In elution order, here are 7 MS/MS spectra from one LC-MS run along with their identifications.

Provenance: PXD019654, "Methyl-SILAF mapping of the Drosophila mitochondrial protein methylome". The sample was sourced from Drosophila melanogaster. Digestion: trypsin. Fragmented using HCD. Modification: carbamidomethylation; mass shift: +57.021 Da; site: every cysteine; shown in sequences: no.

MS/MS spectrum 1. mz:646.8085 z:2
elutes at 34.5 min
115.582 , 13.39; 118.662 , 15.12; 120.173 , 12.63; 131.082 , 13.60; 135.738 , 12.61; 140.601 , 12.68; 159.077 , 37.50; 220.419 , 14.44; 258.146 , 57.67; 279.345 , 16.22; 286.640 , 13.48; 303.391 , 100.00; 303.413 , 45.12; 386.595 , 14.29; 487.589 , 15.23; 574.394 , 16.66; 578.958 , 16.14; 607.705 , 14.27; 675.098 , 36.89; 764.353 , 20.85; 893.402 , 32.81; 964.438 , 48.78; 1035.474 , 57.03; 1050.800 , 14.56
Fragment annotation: 764.353 (y7); 893.402 (y8); 964.438 (y9); 1035.474 (y10); 159.077 (b2); 258.146 (b3); 131.082 (a2)
Suggested sequence: SAVAAEDGDKSSR
Estimated confidence: highly likely
Alternatives: n/a

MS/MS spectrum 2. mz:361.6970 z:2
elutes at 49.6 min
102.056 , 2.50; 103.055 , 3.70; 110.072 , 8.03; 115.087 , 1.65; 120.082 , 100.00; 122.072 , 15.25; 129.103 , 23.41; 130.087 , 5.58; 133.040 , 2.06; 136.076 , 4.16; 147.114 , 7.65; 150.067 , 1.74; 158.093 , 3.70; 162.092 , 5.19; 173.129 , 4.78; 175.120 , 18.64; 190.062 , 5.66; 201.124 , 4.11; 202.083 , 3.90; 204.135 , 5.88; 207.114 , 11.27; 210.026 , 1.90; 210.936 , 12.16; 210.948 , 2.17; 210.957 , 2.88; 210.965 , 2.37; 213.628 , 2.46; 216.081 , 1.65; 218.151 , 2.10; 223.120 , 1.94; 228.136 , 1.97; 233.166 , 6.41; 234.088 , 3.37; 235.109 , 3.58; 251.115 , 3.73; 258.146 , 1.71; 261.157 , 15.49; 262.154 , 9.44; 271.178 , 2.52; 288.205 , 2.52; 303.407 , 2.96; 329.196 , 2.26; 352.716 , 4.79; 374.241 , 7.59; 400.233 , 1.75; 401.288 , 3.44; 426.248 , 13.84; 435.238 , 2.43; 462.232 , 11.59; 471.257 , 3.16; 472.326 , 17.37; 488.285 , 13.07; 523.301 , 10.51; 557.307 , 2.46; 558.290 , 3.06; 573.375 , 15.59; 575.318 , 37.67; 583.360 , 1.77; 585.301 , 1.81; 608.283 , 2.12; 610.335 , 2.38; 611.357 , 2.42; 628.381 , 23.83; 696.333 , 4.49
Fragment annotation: 147.114 (y1); 204.135 (y2); 261.157 (y3); 374.241 (y4); 488.285 (y5); 575.318 (y6); 235.109 (b2); 462.232 (b4); 129.103 (y1-H2O); 130.087 (y1-NH3); 471.257 (y5-NH3); 557.307 (y6-H2O); 558.290 (y6-NH3); 207.114 (a2); 202.083 (int(SN)); 228.136 (int(NL)); 120.082 (imm(F))
Suggested sequence: FSNLGGK
Estimated confidence: almost certain
Alternatives: n/a
Probably mixed in: ISPPGPR, 2+, precursor 362.21. Ions: 175.120 (y1); 201.124 (b2); 329.196 (y3); 426.248 (y4); 523.301 (y5); 610.335 (y6)

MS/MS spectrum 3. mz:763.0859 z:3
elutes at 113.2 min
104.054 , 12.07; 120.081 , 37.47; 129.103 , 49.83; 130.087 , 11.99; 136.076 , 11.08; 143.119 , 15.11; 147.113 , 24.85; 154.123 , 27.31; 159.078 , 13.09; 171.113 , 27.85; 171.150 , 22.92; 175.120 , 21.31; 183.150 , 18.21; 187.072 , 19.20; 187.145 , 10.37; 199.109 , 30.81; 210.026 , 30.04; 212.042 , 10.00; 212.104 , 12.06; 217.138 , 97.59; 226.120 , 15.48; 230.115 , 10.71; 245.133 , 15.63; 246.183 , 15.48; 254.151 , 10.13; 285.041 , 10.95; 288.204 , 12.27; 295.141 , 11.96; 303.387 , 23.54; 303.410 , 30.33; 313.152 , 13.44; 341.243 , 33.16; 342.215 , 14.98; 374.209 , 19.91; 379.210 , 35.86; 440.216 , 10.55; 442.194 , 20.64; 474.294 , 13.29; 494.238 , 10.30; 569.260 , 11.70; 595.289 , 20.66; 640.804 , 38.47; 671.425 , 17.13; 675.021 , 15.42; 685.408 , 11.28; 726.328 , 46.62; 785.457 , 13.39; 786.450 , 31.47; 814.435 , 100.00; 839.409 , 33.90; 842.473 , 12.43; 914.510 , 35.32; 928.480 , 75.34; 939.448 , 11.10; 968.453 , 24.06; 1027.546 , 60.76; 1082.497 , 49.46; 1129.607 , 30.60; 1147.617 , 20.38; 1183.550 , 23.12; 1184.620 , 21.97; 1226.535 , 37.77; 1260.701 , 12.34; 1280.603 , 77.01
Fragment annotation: 147.113 (y1); 246.183 (y2); 474.294 (y4); 814.435 (y7); 928.480 (y8); 1027.546 (y9); 342.215 (b3); 785.457 (b7); 842.473 (b8); 1147.617 (b11); 1260.701 (b12); 129.103 (y1-H2O); 130.087 (y1-NH3); 226.120 (b2-NH3); 1129.607 (b11-H2O); 440.216 (int(PNEV)); 569.260 (int(PNEVE)); 120.081 (imm(F))
Suggested sequence: NKVTQLTGFGTIVNPNEVEVK
Estimated confidence: almost certain
Alternatives: n/a

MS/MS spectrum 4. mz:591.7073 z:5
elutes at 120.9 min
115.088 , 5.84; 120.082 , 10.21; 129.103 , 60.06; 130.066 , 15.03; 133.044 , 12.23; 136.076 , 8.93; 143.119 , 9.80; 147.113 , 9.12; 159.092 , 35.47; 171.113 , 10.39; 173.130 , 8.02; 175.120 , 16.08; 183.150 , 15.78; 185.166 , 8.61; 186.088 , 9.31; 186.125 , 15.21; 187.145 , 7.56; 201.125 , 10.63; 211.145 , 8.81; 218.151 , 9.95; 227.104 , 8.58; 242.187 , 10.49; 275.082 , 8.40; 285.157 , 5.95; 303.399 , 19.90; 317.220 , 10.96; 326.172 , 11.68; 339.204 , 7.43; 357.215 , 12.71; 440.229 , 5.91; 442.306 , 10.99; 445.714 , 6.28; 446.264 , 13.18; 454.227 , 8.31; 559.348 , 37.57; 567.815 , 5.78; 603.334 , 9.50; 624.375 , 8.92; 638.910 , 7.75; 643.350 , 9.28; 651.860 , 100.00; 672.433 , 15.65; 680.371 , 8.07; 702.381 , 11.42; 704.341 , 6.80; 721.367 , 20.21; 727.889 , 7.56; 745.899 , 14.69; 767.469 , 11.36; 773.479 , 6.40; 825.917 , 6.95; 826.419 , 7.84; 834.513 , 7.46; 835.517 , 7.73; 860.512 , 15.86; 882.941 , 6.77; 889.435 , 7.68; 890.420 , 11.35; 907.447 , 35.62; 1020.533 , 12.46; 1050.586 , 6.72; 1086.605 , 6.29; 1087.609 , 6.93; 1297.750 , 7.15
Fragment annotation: 175.120 (y1); 567.815 (y8++); 603.334 (y9++); 651.860 (y10++); 702.381 (y11++); 745.899 (y12++); 825.917 (y13++); 882.941 (y14++); 721.367 (b6); 907.447 (b7); 454.227 (b7++); 1020.533 (b8); 643.350 (y10-NH3++); 704.341 (b6-NH3); 889.435 (b7-H2O); 890.420 (b7-NH3); 445.714 (b7-NH3++); 285.157 (int(VAN)); 133.044 (imm(C(cam))); 136.076 (imm(Y)); 159.092 (imm(W)); 826.419 (y13++ M+1)
Suggested sequence: QLHDINWIVANCSTPANYYHILRR
Estimated confidence: highly likely
Alternatives: n/a

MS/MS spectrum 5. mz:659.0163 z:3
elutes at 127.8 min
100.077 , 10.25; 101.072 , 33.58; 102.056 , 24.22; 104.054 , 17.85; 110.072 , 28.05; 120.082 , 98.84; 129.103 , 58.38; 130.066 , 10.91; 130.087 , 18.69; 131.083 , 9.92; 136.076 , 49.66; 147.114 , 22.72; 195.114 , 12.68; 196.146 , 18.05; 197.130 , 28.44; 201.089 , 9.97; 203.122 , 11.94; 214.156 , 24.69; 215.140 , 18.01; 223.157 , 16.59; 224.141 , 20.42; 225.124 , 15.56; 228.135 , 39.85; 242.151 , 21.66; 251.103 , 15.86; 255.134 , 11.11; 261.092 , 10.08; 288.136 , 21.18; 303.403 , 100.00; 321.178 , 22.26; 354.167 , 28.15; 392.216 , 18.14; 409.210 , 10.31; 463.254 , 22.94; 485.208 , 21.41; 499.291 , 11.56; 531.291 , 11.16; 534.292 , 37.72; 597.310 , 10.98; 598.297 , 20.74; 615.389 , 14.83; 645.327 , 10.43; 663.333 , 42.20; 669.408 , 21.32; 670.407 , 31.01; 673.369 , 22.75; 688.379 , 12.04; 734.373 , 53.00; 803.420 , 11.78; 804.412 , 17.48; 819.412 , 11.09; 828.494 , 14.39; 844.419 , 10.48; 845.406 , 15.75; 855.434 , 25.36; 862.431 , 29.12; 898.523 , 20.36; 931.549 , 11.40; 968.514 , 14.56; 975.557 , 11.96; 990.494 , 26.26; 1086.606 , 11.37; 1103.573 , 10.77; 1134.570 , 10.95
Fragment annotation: 147.114 (y1); 321.178 (y3); 392.216 (y4); 463.254 (y5); 534.292 (y6); 663.333 (y7); 734.373 (y8); 862.431 (y9); 990.494 (y10); 1103.573 (y11); 242.151 (b2); 129.103 (y1-H2O); 130.087 (y1-NH3); 645.327 (y7-H2O); 844.419 (y9-H2O); 845.406 (y9-NH3); 224.141 (b2-H2O); 225.124 (b2-NH3); 354.167 (b3-NH3); 485.208 (b4-NH3); 597.310 (b5-H2O); 598.297 (b5-NH3); 855.434 (b7-NH3); 968.514 (b8-NH3); 819.412 (b15-NH3++); 101.072 (a1); 214.156 (a2); 201.089 (int(AE)); 261.092 (int(EM)); 499.291 (int(KELQ)); 102.056 (imm(E)); 104.054 (imm(M))
Suggested sequence: QLEMLKELQQAEAAASSK
Estimated confidence: almost certain
Alternatives: n/a

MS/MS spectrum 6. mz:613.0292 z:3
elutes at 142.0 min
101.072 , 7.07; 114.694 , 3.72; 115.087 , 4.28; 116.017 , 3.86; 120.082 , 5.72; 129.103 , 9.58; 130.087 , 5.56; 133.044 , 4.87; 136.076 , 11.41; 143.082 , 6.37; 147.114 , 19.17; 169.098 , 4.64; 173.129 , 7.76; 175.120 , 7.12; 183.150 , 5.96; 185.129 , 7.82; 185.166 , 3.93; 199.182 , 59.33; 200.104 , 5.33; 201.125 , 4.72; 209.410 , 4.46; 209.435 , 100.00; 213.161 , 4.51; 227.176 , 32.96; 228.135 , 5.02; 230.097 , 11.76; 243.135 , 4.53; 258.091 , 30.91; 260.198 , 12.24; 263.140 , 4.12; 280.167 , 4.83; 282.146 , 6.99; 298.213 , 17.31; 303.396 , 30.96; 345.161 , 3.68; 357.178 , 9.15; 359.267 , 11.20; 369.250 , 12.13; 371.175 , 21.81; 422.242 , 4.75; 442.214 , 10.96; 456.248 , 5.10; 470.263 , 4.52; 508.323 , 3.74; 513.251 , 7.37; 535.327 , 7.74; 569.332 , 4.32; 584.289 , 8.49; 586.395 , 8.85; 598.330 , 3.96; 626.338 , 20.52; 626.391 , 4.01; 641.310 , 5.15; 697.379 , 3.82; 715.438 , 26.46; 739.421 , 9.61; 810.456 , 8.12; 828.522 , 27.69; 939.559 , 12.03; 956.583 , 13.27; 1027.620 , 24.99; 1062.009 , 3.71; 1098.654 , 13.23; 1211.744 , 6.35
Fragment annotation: 147.114 (y1); 260.198 (y2); 359.267 (y3); 586.395 (y5); 715.438 (y6); 828.522 (y7); 956.583 (y8); 1027.620 (y9); 1098.654 (y10); 1211.744 (y11); 227.176 (b2); 298.213 (b3); 369.250 (b4); 626.338 (b6); 739.421 (b7); 810.456 (b8); 129.103 (y1-H2O); 130.087 (y1-NH3); 939.559 (y8-NH3); 199.182 (a2); 115.087 (int(AA-CO)); 143.082 (int(AA)); 169.098 (int(AP)); 185.129 (int(IA)); 185.166 (int(IV-CO)); 200.104 (int(AQ)); 213.161 (int(IV)); 228.135 (int(NI)); 230.097 (int(PC-CO)); 243.135 (int(LE)); 258.091 (int(PC)); 345.161 (int(CLA)); 357.178 (int(LEN)); 371.175 (int(PCL)); 442.214 (int(APCL)); 456.248 (int(ENIV)); 470.263 (int(LENI)); 513.251 (int(PCLAA)); 641.310 (int(PCLAAQ)); 101.072 (imm(Q)); 133.044 (imm(C(cam)))
Suggested sequence: LIAAPCLAAQLENIVLK
Estimated confidence: almost certain
Alternatives: n/a

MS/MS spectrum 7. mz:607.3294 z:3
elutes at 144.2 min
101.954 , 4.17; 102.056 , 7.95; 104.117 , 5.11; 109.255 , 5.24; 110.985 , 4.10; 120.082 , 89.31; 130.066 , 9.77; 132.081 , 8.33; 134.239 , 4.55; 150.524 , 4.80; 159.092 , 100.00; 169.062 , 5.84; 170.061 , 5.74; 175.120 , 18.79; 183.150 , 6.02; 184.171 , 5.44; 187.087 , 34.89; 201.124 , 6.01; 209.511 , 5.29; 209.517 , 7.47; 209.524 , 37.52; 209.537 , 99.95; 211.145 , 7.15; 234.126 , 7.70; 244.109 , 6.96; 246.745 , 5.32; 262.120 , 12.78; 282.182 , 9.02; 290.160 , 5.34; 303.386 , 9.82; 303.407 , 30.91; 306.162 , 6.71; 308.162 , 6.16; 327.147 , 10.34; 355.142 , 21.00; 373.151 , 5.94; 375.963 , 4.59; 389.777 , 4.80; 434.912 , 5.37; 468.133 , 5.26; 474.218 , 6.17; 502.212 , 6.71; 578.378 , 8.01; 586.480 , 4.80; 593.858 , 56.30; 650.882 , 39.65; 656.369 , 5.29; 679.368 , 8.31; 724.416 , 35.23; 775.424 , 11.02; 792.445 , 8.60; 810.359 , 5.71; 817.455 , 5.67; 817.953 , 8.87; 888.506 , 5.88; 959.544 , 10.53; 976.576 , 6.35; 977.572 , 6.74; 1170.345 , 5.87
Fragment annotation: 175.120 (y1); 679.368 (y5); 792.445 (y6); 976.576 (y8); 593.858 (y10++); 650.882 (y11++); 724.416 (y12++); 817.455 (y13++); 373.151 (b3); 775.424 (y6-NH3); 888.506 (y7-NH3); 959.544 (y8-NH3); 169.062 (b2-H2O); 355.142 (b3-H2O); 502.212 (b4-H2O); 102.056 (a1); 183.150 (int(PL-CO)); 201.124 (int(LS)); 211.145 (int(PL)); 234.126 (int(FN-CO)); 244.109 (int(GW)); 262.120 (int(FN)); 282.182 (int(PLA)); 120.082 (imm(F)); 159.092 (imm(W)); 817.953 (y13++ M+1); 977.572 (y8 M+1)
Suggested sequence: EGWFNPLALLSNFRR
Estimated confidence: almost certain
Alternatives: n/a